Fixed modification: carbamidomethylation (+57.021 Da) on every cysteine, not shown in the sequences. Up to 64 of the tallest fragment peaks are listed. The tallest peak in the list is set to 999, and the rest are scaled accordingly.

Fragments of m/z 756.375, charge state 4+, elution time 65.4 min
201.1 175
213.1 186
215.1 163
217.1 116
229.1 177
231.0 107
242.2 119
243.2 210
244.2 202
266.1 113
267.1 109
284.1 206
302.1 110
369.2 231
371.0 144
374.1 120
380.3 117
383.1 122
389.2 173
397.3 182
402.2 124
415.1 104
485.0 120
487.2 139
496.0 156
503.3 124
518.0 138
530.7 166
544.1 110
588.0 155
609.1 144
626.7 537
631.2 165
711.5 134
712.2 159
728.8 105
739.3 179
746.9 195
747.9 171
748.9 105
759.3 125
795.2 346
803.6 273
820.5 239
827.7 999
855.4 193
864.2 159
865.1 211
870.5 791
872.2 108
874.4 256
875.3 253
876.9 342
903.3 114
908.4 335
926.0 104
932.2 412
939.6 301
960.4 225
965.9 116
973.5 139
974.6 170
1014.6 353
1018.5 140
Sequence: ETALEAFEHQDYPFEELVDKLELTR
Confidence: 0.99
Mods: none
Elemental formula: C136H204N32O46
Calculated monoisotopic mass: 3021.4607 Da
Share of listed intensity explained: 25%
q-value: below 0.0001
Observed mass: 3021.471 Da
Order not shown by the fragments: E1-T2, E5-D11, P13-L17, D19-K20, L21-E22, L23-R25
Assignments:
  213.1 b2-H2O
  231.0 b2
  284.1 b3-H2O
  302.1 b3
  389.2 y3
  397.3 b4-H2O
  415.1 b4
  544.1 y9 2+ or b5
  631.2 y5
  795.2 y13 2+
  870.5 y21 3+
  874.4 y7
  876.9 y14 2+
  973.5 y8

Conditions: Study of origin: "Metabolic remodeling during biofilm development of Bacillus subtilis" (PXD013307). Sampled organism(s): Bacillus subtilis subsp. subtilis NCIB 3610 = ATCC 6051 = DSM 10. Experimental condition: strain: NCIB 3610; material: pellicle biofilm cells; time: 32 h. The proteins had been digested by trypsin. Fragmentation: HCD. Fragment tolerance: 0.5 m/z.